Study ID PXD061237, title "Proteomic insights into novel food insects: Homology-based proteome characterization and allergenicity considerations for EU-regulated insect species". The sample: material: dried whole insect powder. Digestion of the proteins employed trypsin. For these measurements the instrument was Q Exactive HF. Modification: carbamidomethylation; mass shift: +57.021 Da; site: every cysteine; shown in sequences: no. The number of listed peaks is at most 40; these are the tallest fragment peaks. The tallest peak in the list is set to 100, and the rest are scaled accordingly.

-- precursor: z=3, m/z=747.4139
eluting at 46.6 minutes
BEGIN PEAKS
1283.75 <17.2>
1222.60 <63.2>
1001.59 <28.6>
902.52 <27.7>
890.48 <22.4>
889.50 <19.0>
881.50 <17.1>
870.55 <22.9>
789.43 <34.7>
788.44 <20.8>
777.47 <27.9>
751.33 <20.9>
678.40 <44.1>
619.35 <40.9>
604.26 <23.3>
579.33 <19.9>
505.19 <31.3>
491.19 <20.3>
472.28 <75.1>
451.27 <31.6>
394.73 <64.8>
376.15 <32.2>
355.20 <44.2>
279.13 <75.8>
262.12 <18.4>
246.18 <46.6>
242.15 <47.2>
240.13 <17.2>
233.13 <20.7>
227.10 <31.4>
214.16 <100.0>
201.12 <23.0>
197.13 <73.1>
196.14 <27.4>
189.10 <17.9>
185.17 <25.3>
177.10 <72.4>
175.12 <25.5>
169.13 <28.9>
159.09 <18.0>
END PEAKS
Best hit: QIVGGITHLVPYDEVFPEKV
Confidence: high
Modified residues: none; Molecular formula: C105H162N24O30; Theoretical neutral mass: 2239.1889 Da; Explained intensity: 61%; Cleavages seen: 5 of 19; Protein: Lmtakeout-1 mRNA (A0A0C5BD05); Stretches of unproven order: Q1-I2, V3-V10, P11-V15, P17-E18, K19-V20
Fragment ions: y2 (246.18); y4 (472.28); y5 (619.35); y10 (1222.60); b2 (242.15); b8-H2O (788.44); b8-NH3 (789.43); b8-H2O^2+ (394.73); b9-NH3 (902.52); b9-H2O^2+ (451.27); b10-NH3 (1001.59); a2 (214.16); internal-VP-CO (169.13); internal-VP (197.13); internal-PE (227.10); internal-PEK (355.20); internal-PYD (376.15); internal-PYDE (505.19); internal-PYDEV (604.26); internal-PYDEVF (751.33)